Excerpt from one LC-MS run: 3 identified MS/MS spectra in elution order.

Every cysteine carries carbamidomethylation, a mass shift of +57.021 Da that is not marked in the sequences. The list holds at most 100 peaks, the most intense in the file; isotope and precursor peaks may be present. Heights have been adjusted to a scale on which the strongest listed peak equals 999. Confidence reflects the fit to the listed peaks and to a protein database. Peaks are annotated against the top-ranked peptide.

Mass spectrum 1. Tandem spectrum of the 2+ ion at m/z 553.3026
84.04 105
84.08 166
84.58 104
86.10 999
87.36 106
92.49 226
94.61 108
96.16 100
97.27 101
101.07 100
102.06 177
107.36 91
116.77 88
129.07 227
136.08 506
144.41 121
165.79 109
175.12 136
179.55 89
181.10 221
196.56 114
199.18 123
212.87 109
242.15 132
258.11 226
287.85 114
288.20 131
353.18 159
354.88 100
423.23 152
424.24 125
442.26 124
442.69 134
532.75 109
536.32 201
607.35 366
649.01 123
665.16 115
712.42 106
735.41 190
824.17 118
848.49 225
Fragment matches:
175.12 y1
423.23 y3
536.32 y4
607.35 y5
735.41 y6
848.49 y7
258.11 b2
353.18 b3-H2O
102.06 a1
242.15 int. QL
84.04 immonium E-H2O
86.10 immonium L/I
101.07 immonium Q
Proposed sequence: EQLQALFTR
Confidence: confident, 99%
Modified residues: none
Bonds covered: 6 of 8
Source protein: Sulfurtransferase (LOC115586021, A0A671WCE7)
Location: 222-230
Protein's organism: Sparus aurata

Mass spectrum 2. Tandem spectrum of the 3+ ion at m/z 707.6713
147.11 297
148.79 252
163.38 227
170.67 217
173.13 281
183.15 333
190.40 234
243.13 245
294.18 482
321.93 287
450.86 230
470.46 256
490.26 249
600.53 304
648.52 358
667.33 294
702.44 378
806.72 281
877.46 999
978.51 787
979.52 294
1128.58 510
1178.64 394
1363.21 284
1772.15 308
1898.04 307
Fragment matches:
147.11 y1
667.33 y5
877.46 y7
978.51 y8
979.52 y8 isotope
Proposed sequence: NSYYGAESASITPLEDLYK
Confidence: fairly confident, 90%
Modified residues: none
Bonds covered: 4 of 18
Source protein: Rab GDP dissociation inhibitor (GDI2, A0A671WL85)
Location: 33-51
Protein's organism: Sparus aurata

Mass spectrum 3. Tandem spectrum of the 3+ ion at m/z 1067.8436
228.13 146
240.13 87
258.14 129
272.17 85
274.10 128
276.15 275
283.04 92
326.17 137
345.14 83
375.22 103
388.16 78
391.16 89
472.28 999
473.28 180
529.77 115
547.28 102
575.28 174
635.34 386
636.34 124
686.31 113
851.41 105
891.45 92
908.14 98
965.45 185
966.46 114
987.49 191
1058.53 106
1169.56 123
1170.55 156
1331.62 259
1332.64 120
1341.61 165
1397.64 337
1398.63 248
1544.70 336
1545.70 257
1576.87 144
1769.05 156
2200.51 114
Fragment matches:
276.15 y2
375.22 y3
472.28 y4
635.34 y5
851.41 y7
965.45 y8
1169.56 y10
1397.64 y13
1544.70 y14
575.28 b6
987.49 b10
1058.53 b11
1331.62 b14
258.14 y2-H2O
228.13 int. QV
274.10 int. ASD
326.17 int. PVE
345.14 int. ASDA
391.16 int. FAGD
473.28 y4 isotope
636.34 y5 isotope
966.46 y8 isotope
1398.63 y13 isotope
1545.70 y14 isotope
Proposed sequence: AFAGDIANQVASDAVQVFGGNGFNSEYPVEK
Confidence: fairly confident, 90%
Modified residues: none
Bonds covered: 13 of 30
Source protein: Medium-chain specific acyl-CoA dehydrogenase, mitochondrial (ACADM, A0A671WIF2)
Location: 380-410
Protein's organism: Sparus aurata

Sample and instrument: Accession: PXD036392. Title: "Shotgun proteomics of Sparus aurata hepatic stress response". Organism of origin: Sparus aurata. The sample: material: liver; trial: overcrowding; time: 54 days. Proteins were proteolysed with trypsin. For these measurements the instrument was Q Exactive.